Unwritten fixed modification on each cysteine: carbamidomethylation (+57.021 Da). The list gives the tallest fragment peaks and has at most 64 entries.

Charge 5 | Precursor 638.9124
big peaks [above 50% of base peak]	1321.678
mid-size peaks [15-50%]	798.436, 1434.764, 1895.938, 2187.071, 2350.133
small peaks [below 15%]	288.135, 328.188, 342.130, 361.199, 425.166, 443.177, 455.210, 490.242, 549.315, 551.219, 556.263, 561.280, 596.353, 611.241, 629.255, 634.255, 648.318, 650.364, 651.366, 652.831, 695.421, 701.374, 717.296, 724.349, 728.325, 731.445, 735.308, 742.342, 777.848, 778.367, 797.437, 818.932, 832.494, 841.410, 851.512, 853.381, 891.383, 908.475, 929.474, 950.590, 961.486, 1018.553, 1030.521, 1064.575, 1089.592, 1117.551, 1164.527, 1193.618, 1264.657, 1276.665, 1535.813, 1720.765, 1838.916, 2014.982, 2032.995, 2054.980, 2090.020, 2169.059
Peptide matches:
* LPDETWVYPGHGSDTTLGAERPHLAEWR, probability 0.99
Precursor error: -0.4 ppm | Bonds covered: 20 of 27 | Protein match: Metallo-hydrolase (SRIMR7_31315, A0ABY3Z8L9) | Protein positions: 187-214 | Stretches of unproven order: L1-E4, S13-D14, P22-L24, W27-R28
What each peak is: 288.135 is internal TW, 342.130 is internal PDE, 361.199 is y2, 443.177 is internal PDET, 455.210 is b4, 490.242 is y3, 551.219 is internal PGHGSD, 556.263 is b5, 561.280 is y4, 629.255 is internal PDETW, 652.831 is y11-NH3 2+, 728.325 is internal PDETWV, 742.342 is b6, 777.848 is b14 2+, 818.932 is y14 2+, 841.410 is b7, 908.475 is y7, 1064.575 is y8, 1193.618 is y9, 1264.657 is y10, 1321.678 is y11, 1434.764 is y12, 1535.813 is y13, 1838.916 is y16, 1895.938 is y17, 2014.982 is y18-H2O, 2032.995 is y18, 2090.020 is y19, 2169.059 is y20-H2O, 2187.071 is y20, 2350.133 is y21

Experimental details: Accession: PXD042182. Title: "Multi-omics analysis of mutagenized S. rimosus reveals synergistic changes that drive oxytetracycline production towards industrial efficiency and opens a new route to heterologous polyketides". Material from Streptomyces rimosus subsp. rimosus was analysed. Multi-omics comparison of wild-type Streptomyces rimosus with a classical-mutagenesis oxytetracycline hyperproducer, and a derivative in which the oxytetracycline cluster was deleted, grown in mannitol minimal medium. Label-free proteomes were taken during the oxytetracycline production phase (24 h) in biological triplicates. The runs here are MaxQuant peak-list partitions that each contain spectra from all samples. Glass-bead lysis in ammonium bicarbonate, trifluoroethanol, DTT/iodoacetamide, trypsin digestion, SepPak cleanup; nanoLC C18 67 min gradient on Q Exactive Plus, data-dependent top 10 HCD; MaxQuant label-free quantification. Sample details: material: cells. enzyme=trypsin. Fragment m/z values are singly charged equivalents where a charge could be assigned, and as recorded otherwise.